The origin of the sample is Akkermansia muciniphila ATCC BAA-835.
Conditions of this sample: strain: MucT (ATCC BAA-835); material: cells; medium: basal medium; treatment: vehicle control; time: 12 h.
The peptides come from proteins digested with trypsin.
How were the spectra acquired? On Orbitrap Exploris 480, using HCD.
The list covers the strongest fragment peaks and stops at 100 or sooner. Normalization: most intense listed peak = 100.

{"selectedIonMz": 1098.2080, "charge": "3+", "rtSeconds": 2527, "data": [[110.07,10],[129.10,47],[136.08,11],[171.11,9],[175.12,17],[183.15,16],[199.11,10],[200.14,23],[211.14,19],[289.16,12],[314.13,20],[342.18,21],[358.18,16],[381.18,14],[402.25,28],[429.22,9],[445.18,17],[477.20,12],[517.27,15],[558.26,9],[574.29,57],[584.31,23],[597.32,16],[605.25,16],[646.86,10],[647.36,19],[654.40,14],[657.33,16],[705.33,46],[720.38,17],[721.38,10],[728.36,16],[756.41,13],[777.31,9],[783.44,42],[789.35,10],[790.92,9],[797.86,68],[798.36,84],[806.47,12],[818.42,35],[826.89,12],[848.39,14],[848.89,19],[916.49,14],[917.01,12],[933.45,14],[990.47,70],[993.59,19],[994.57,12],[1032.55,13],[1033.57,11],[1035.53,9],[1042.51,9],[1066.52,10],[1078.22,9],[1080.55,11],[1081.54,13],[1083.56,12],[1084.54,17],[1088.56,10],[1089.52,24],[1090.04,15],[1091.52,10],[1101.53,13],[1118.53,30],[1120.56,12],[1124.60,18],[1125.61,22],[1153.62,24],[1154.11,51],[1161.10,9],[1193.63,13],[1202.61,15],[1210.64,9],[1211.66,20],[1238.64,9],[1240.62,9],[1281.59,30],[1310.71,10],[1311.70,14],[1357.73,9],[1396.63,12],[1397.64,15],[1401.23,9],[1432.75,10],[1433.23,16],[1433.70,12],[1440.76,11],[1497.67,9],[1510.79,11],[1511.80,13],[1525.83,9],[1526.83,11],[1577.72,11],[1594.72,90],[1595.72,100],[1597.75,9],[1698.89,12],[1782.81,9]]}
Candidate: AKPIMLEPIMSVEASTPTDYQGDIMGDLNR - near certain
Modifications: none | Molecular formula: C141H230N36O48S3 | Monoisotopic mass: 3291.5825 Da | Precursor mass error: +6.0 ppm | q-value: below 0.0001 | Protein's organism: Akkermansia muciniphila
Peaks accounted for: 136.08 -> immonium Y, 171.11 -> int(TP-CO), 175.12 -> y1, 183.15 -> int(PI-CO), 199.11 -> int(TP), 200.14 -> b2, 211.14 -> int(PI), 289.16 -> y2, 314.13 -> int(PTD), 342.18 -> int(PIM), 402.25 -> y3, 429.22 -> int(PIMS), 477.20 -> int(PTDY), 517.27 -> y4, 574.29 -> y5, 584.31 -> int(PIMLE), 597.32 -> b11-H2O++, 605.25 -> int(PTDYQ), 646.86 -> b12-H2O++, 647.36 -> b12-NH3++, 654.40 -> b6, 657.33 -> int(PIMSVE), 705.33 -> y6, 720.38 -> b13++, 783.44 -> b7, 789.35 -> y14-NH3++, 790.92 -> b15-NH3++, 797.86 -> y14++, 798.36 -> y14++ M+1, 818.42 -> y7, 848.39 -> y15++, 848.89 -> y15++ M+1, 933.45 -> y8, 990.47 -> y9, 993.59 -> b9, 1118.53 -> y10, 1124.60 -> b10, 1125.61 -> b10 M+1, 1193.63 -> b11-H2O, 1211.66 -> b11, 1281.59 -> y11, 1310.71 -> b12, 1396.63 -> y12, 1497.67 -> y13, 1510.79 -> b14, 1511.80 -> b14 M+1, 1594.72 -> y14, 1595.72 -> y14 M+1, 1698.89 -> b16, 1782.81 -> y16